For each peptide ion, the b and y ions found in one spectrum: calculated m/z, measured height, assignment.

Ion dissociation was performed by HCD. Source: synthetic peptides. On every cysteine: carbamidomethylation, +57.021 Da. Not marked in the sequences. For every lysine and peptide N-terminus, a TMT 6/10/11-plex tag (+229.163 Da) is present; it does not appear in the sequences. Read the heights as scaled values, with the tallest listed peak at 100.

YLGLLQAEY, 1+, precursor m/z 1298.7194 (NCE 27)
393.234	13	b1
506.318	24	b2
510.219	1	y4
563.339	18	b3
676.423	55	b4
789.507	72	b5
906.493	6	y8
917.566	76	b6
988.603	54	b7
1117.646	100	b8

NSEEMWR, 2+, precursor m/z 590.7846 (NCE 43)
175.119	100	y1
344.213	22	b1
361.198	13	y2
431.245	19	b2
492.239	26	y3
560.288	47	b3
621.281	15	y4
689.330	83	b4
750.324	3	y5
820.371	20	b5
837.356	8	y6

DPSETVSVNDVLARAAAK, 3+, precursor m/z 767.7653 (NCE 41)
345.197	100	b1
373.248	1	y5²⁺
376.276	18	y1
408.766	2	y6²⁺
442.250	3	b2
447.313	12	y2
465.308	3	y7²⁺
514.843	42	y8²⁺
518.350	14	y3
529.282	5	b3
572.356	4	y9²⁺
589.387	19	y4
629.377	3	y10²⁺
658.325	15	b4
678.912	2	y11²⁺
722.428	7	y12²⁺
745.488	2	y5
759.372	17	b5
771.962	2	y13²⁺
816.525	2	y6
822.486	7	y14²⁺
858.441	11	b6
887.007	2	y15²⁺
929.609	2	y7
930.523	3	y16²⁺
945.473	7	b7
979.049	21	y17²⁺
1028.678	4	y8
1044.541	1	b8
1143.705	1	y9
1158.584	1	b9
1257.748	4	y10
1273.611	5	b10
1356.816	2	y11
1443.848	4	y12

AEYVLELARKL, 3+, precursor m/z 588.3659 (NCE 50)
301.207	32	b1
323.234	3	y3²⁺
358.753	6	y4²⁺
415.295	6	y5²⁺
430.250	100	b2
489.360	23	y2
593.313	98	b3
692.382	67	b4
716.498	4	y4
805.466	20	b5
829.582	4	y5
934.508	15	b6
958.625	7	y6
1047.592	3	b7
1071.709	6	y7

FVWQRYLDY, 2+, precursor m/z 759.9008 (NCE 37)
182.081	6	y1
297.108	7	y2
377.239	40	b1
473.777	29	b5²⁺
476.307	51	b2
555.308	11	b6²⁺
611.850	15	b7²⁺
662.386	37	b3
669.364	100	b8²⁺
729.357	6	y5
790.445	21	b4
857.415	7	y6
1043.495	20	y7
1109.609	6	b6
1142.563	22	y8

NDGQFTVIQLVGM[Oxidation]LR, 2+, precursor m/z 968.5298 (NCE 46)
175.119	72	y1
288.203	31	y2
344.213	48	b1
459.240	100	b2
516.262	37	b3
644.320	85	b4
791.389	47	b5
892.436	57	b6
991.505	45	b7
1104.589	18	b8
1232.647	10	b9
1345.731	2	b10

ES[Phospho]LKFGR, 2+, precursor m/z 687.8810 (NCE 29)
175.119	43	y1
232.140	48	y2
359.213	100	b1
379.209	60	y3
425.279	25	y5²⁺
508.778	15	y6²⁺
526.211	31	b2
600.825	21	b6²⁺
736.467	32	y4
849.551	69	y5
996.553	22	b4
1016.549	19	y6

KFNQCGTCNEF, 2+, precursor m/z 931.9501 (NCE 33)
166.086	14	y1
295.129	2	y2
409.172	3	y3
568.818	31	b5²⁺
569.202	6	y4
587.428	49	b1
597.329	30	b6²⁺
647.853	45	b7²⁺
727.868	39	b8²⁺
734.497	14	b2
784.889	100	b9²⁺
848.539	22	b3
849.411	73	b10²⁺
887.302	3	y7
976.598	18	b4
1136.629	11	b5
1193.650	9	b6
1294.698	9	b7
1454.729	2	b8
1568.771	1	b9

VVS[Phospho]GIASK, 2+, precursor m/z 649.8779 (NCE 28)
329.239	100	b1
376.276	35	y1
428.307	65	b2
463.308	40	y2
534.345	70	y3
595.305	6	b3
647.429	14	y4
704.450	92	y5
765.411	24	b5
836.448	8	b6
871.449	8	y6
970.517	5	y7

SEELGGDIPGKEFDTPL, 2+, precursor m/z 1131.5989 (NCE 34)
229.155	7	y2
317.202	5	b1
330.202	2	y3
446.245	11	b2
575.287	19	b3
688.371	12	b4
745.393	6	b5
771.432	10	b11²⁺
802.414	4	b6
835.954	18	b12²⁺
909.488	8	b13²⁺
917.441	56	b7
967.001	100	b14²⁺
1017.525	33	b15²⁺
1030.525	19	b8
1232.672	25	y9
1345.756	9	y10
1517.805	1	y12
1541.858	2	b11
1574.826	3	y13

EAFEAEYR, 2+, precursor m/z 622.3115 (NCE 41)
175.119	100	y1
338.182	74	y2
359.213	49	b1
430.250	52	b2
467.225	6	y3
538.262	39	y4
577.318	53	b3
667.305	9	y5
706.361	100	b4
777.398	52	b5
814.373	11	y6
885.410	33	y7
906.441	32	b6

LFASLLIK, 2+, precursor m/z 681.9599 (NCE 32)
343.254	100	b1
376.276	93	y1
489.360	62	y2
490.323	59	b2
561.360	51	b3
602.444	58	y3
648.392	44	b4
715.528	31	y4
761.476	52	b5
802.560	56	y5
873.597	57	y6
874.560	80	b6
987.644	46	b7
1020.665	93	y7